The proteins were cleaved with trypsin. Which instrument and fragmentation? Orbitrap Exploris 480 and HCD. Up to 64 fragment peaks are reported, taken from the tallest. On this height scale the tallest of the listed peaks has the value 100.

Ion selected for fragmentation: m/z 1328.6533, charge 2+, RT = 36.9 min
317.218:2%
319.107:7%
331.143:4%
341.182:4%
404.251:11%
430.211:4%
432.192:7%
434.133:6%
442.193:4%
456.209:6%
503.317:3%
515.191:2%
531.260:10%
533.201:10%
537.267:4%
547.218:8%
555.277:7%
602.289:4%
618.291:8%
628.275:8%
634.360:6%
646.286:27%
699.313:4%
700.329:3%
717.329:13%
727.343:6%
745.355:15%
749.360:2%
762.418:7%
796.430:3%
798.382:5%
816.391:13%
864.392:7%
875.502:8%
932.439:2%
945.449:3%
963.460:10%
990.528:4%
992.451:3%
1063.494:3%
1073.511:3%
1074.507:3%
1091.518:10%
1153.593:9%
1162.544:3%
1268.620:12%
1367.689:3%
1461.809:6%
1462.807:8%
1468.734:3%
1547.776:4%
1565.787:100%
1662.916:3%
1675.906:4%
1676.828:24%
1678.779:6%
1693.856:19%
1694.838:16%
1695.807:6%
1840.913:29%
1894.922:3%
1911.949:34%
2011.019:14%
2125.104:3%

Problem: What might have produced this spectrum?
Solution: VDTGC(+57.02)IVAFQPTVDYDIQMVSGIK
Estimated probability: 99%

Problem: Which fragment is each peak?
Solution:
m/z 317.22: y3
m/z 319.11: int(TGC(+57.02))
m/z 331.14: int(GC(+57.02)I)
m/z 404.25: y4
m/z 430.21: int(GC(+57.02)IV)
m/z 432.19: int(TGC(+57.02)I)
m/z 434.13: int(DTGC(+57.02))
m/z 503.32: y5
m/z 515.19: b5-H2O
m/z 533.20: b5
m/z 618.29: a6
m/z 628.28: b6-H2O
m/z 634.36: y6
m/z 646.29: b6
m/z 727.34: b7-H2O
m/z 745.36: b7
m/z 762.42: y7
m/z 798.38: b8-H2O
m/z 816.39: b8
m/z 875.50: y8
m/z 945.45: b9-H2O
m/z 963.46: b9
m/z 990.53: y9
m/z 1073.51: b10-H2O
m/z 1074.51: b10-H2O+i
m/z 1091.52: b10
m/z 1153.59: y10
m/z 1268.62: y11
m/z 1367.69: y12
m/z 1468.73: y13
m/z 1547.78: y14-H2O
m/z 1565.79: y14
m/z 1676.83: y15-NH3
m/z 1693.86: y15
m/z 1840.91: y16
m/z 1911.95: y17
m/z 2011.02: y18

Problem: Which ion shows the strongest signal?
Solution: You are looking at y14 at m/z 1565.787, which corresponds to the last 14 residues (PTVDYDIQMVSGIK), charge 1+.